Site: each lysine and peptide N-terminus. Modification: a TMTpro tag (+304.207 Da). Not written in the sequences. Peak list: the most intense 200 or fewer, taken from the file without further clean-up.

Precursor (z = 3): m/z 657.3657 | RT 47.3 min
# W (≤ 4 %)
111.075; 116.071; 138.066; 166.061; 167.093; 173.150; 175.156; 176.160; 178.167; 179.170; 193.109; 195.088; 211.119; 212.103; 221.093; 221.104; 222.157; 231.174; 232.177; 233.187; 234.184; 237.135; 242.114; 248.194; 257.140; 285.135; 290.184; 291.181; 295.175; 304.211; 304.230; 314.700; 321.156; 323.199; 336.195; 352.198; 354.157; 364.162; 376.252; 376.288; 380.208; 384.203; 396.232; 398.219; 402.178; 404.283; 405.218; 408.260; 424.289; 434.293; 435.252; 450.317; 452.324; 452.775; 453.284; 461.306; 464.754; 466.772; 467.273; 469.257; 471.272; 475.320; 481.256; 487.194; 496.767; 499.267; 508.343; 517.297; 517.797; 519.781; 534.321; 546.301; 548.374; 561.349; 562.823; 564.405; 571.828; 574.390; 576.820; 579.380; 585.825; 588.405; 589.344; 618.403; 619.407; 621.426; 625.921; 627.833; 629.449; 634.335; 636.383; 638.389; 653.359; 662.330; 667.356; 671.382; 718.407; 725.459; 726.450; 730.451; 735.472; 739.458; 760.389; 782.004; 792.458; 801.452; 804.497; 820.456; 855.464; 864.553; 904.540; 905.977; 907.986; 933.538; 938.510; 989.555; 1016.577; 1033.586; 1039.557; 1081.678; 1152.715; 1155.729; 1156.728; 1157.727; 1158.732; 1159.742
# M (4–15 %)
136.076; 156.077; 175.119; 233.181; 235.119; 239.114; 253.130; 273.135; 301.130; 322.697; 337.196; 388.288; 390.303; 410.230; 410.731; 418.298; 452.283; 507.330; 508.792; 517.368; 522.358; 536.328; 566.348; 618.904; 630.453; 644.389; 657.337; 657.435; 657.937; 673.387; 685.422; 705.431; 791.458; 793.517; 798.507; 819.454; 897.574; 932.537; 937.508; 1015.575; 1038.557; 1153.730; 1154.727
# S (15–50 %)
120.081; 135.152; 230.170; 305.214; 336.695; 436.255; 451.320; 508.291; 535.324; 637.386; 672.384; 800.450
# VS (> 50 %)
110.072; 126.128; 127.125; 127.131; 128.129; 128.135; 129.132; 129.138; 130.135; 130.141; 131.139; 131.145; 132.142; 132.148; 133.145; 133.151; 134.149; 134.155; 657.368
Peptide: MVHFLTHYADK [0.99]
PTMs: only the fixed ones
Formula: C79[13C]14H142N18[15N]4O22S
Protein: PAT complex subunit CCDC47 (Ccdc47, Q9D024)
Species: Mus musculus
Observed mass: 1969.075 Da
Order not fixed by the main ion series: none
Labelled peaks:
- p³⁺, 657.368
- imm H, 110.072
- reporter ion, 131.139
- reporter ion, 133.151
- reporter ion, 132.142
- reporter ion, 132.148
- reporter ion, 130.141
- reporter ion, 130.135
- reporter ion, 134.149
- reporter ion, 131.145
- reporter ion, 127.131
- reporter ion, 133.145
- reporter ion, 129.132
- reporter ion, 128.135
- reporter ion, 127.125
- reporter ion, 128.129
- reporter ion, 134.155
- reporter ion, 129.138
- reporter ion, 126.128
- reporter ion, 135.152
- b2, 535.324
- b3²⁺, 336.695
- y1, 451.320
- b3, 672.384
- y4, 800.450
- y3, 637.386
- cleaved tag, 305.214
- b1, 436.255
- imm F, 120.081
- b6-H2O²⁺, 508.291
- b4²⁺, 410.230
- b4, 819.454
- y2, 566.348
- imm Y, 136.076
- b5, 932.537
- b6-H2O, 1015.575
- int TH, 239.114
- a4, 791.458
- a3, 644.389
- int HY-CO, 273.135
- int HY, 301.130
- y5, 937.508
- b3 isotope, 673.387
- b2 isotope, 536.328
- b3²⁺ isotope, 337.196
- b4²⁺ isotope, 410.731
- b6-H2O²⁺ isotope, 508.792
- y6, 1038.557
- a2, 507.330
- y4 isotope, 801.452
- a1, 408.260
- b5²⁺, 466.772
- int TH-CO, 211.119
- y3 isotope, 638.389
- int THY, 402.178
- y1 isotope, 452.324
- b6, 1033.586
- b4 isotope, 820.456
- int HF, 285.135
- b7²⁺, 585.825
- b6²⁺, 517.297
- y5²⁺, 469.257
- b6-H2O isotope, 1016.577
- imm H isotope, 111.075
- b5 isotope, 933.538
- b7-H2O²⁺, 576.820
- int TH-H2O, 221.104
- int HYAD, 487.194
- a5, 904.540
- int VH, 237.135
- int VHF, 384.203
- a4 isotope, 792.458
- int HF-CO, 257.140
- b10²⁺, 760.389
- y5 isotope, 938.510
- b8²⁺, 667.356
- y6 isotope, 1039.557
- int HFLT, 499.267
- int LTH, 352.198
- y1-NH3, 434.293
- b5²⁺ isotope, 467.273
- b6²⁺ isotope, 517.797
- y6²⁺, 519.781
- int HFL, 398.219

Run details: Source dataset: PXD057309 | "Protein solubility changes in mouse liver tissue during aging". The sample was sourced from Mus musculus. Conditions of this sample: run type: fraction series; material: liver; fraction: 15. Enzymatic digestion was performed using trypsin. Instrument = Orbitrap Exploris 480; fragmentation = HCD.